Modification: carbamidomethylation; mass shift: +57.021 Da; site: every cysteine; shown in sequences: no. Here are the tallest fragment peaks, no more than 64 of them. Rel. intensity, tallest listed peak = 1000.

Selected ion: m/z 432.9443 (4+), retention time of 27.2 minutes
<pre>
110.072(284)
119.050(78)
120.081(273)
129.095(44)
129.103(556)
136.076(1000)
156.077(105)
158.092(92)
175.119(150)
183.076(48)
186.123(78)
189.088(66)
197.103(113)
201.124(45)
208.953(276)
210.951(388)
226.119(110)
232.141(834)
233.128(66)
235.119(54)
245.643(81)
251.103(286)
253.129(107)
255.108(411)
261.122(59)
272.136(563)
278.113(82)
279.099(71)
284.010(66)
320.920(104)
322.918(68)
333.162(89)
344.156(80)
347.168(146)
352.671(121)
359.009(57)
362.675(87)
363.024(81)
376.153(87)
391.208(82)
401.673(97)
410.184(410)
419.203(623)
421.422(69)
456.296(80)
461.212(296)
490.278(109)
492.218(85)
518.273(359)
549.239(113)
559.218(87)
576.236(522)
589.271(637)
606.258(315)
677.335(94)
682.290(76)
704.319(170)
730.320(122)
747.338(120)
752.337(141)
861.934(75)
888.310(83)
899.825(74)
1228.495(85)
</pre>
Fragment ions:
120.081,imm F
136.076,imm Y
158.092,y1-NH3+
175.119,y1+
232.141,y2+
251.103,int. DY-CO
255.108,b2-NH3+
272.136,b2+
279.099,int. DY
344.156,y6-NH3++
347.168,y3+
352.671,y6++
391.208,a3+
401.673,y7-NH3++
410.184,y7++
419.203,b3+
461.212,y4+
490.278,a4+
518.273,b4+
559.218,y5-NH3+
576.236,y5+
606.258,y10++
730.320,b6-NH3+
747.338,b6+
Match: DRFVNDYDKDNDGR [near certain]
Modified residues: none | Calculated mass: 1727.7499 Da | Mass error: -1.1 ppm | Intensity explained: 59% | Source protein: Reticulocalbin-2 (RCN2, Q14257) | Residues: 233-246 | Protein's organism: Homo sapiens | Measured neutral mass: 1727.748 Da | Order taken from the database: D1-R2, N5-D6

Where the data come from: Sample origin: Homo sapiens. Protease: trypsin. The spectra were recorded with HCD fragmentation.